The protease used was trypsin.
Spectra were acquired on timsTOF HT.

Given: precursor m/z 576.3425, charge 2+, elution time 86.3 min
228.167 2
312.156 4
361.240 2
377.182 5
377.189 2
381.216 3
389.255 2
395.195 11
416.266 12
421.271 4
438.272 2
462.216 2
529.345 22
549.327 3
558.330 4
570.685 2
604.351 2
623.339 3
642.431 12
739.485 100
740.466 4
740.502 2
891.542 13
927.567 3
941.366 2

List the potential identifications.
{"[Gln->pyro-Glu]-QISTPLLQLR": 0.99}

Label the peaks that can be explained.
312.156,b3+
395.195,b4-H2O+
416.266,y3+
529.345,y4+
623.339,b6+
642.431,y5+
739.485,y6+
927.567,y8+

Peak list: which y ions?
y3, y4, y5, y6 and y8.

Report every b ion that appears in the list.
b3 and b6.